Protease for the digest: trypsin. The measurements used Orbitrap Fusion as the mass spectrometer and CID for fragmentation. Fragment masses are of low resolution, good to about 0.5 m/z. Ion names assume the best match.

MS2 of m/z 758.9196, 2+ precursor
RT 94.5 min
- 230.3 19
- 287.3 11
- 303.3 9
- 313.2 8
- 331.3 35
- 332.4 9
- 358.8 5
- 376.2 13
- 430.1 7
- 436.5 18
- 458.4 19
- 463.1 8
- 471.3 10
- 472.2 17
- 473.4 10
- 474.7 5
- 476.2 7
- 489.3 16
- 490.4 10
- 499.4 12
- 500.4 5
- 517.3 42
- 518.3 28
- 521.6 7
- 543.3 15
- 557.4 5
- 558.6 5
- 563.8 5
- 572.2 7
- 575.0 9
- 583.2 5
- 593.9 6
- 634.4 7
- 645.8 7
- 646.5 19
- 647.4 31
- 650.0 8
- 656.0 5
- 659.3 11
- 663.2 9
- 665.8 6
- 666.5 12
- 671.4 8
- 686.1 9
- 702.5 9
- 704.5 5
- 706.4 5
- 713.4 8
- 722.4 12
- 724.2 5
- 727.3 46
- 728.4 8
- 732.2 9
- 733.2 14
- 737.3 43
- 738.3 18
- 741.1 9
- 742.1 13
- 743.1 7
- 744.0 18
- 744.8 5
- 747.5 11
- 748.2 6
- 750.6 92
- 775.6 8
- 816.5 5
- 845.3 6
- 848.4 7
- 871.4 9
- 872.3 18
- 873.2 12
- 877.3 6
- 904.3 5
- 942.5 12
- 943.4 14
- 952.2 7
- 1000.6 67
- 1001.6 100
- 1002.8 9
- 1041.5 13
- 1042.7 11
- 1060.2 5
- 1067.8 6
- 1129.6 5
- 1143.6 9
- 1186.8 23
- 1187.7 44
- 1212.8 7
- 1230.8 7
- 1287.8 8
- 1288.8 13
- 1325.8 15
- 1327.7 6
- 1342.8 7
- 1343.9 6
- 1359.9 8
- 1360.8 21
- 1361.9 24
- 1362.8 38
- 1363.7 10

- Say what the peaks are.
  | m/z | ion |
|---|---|
| 303.3 | a1 |
| 331.3 | b1 |
| 458.4 | y4-H2O |
| 489.3 | a2 |
| 499.4 | b2-H2O |
| 500.4 | b2-H2O isotope |
| 517.3 | b2 |
| 557.4 | y5-H2O |
| 593.9 | y10++ |
| 646.5 | y6 |
| 775.6 | y7 |
| 942.5 | b6 |
| 1000.6 | y9 |
| 1041.5 | b7 |
| 1186.8 | y10 |
| 1212.8 | b9-NH3 |
| 1325.8 | b10-NH3 |
| 1342.8 | b10 |
| 1343.9 | b10 isotope |

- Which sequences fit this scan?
  [TMT6plex]-TWPQEAVTSIR
Conf.: 99%
Runners-up: none

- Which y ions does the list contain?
  y6, y7, y9 and y10.

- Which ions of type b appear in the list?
  b1, b2, b6, b7 and b10.

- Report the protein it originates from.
  Uncharacterized protein (PAPYR_6440, A0ABQ8UF94), residues 301 to 311.